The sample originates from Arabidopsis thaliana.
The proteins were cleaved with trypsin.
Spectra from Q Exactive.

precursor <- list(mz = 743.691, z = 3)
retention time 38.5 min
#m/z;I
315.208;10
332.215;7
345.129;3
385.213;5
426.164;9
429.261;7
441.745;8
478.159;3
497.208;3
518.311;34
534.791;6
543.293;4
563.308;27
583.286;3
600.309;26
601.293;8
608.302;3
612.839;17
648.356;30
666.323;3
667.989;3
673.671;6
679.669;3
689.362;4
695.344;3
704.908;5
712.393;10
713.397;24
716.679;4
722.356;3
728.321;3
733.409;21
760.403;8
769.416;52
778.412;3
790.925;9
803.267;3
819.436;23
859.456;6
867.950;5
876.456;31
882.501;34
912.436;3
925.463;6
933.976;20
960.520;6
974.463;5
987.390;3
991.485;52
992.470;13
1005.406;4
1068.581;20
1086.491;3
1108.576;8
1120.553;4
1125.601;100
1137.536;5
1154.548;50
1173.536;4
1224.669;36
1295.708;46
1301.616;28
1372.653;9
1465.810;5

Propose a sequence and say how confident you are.
* AGSM[+15.9949]DNGDGIAVGWLGH[+57.0215]PVFR: 90%

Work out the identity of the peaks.
345.129,b4-H2O
385.213,y6(2+)
478.159,b5
518.311,y4
534.791,y8(2+)
563.308,y9(2+)
612.839,y10(2+)
648.356,y11(2+)
704.908,y12(2+)
712.393,y5
722.356,prec-CH4SO(3+)
733.409,y13(2+)
769.416,y6
790.925,y14(2+)
803.267,b9-H2O
819.436,y15(2+)
867.950,y16-NH3(2+)
876.456,y16(2+)
882.501,y7
925.463,y17-NH3(2+)
933.976,y17(2+)
987.390,b11-H2O
1005.406,b11
1068.581,y8
1108.576,y9-NH3
1125.601,y9
1224.669,y10
1295.708,y11
1465.810,y13

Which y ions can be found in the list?
y4, y5, y6, y7, y8, y9, y10, y11, y12, y13, y14, y15, y16 and y17.

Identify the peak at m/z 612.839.
The signal at m/z 612.839 is annotated y10(2+): the last 10 residues (VGWLGHPVFR), charge 2+.

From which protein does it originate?
Photosystem II CP47 reaction center protein (psbB, P56777), residues 327 to 347.